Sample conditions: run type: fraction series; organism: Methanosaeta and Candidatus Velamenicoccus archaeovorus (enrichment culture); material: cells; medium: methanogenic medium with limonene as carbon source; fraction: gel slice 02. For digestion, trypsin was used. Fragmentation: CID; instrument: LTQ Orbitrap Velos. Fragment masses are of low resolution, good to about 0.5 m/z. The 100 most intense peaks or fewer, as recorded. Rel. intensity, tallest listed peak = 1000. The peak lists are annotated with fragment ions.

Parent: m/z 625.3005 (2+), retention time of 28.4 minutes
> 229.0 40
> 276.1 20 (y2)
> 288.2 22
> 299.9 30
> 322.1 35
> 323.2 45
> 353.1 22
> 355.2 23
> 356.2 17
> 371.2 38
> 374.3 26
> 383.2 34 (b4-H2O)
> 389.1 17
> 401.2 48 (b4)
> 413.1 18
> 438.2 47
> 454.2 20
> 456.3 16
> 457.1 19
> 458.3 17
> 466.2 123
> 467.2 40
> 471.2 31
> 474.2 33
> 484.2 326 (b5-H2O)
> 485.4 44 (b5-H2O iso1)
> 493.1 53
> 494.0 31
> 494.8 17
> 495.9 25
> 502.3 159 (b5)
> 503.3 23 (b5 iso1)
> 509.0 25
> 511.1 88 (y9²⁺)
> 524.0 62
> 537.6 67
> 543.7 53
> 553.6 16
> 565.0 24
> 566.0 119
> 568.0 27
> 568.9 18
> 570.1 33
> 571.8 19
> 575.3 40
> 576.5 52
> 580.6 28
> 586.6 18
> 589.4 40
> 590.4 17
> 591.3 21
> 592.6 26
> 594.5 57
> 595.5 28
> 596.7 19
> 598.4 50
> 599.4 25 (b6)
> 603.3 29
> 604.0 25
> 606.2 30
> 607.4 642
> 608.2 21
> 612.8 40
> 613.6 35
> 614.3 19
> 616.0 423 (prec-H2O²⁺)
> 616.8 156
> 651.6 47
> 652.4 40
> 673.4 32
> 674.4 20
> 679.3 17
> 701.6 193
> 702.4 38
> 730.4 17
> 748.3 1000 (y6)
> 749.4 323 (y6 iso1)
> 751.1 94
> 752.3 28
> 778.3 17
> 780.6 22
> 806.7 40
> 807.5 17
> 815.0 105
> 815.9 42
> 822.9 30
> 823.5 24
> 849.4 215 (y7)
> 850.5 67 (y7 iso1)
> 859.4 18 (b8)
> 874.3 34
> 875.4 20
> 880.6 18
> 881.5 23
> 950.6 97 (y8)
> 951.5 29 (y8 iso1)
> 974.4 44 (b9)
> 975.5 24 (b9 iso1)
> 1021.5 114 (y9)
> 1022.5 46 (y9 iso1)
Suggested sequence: IDATTPPYDEK (confidence 99%)
Mods: none
Calculated mass: 1248.5874 Da
Error: -0.8 ppm
Matched intensity: 47%
Cleavages seen: 7 of 10
Precursor neutral mass: 1248.586 Da
Order taken from the database: I1-D2, P7-Y8, E10-K11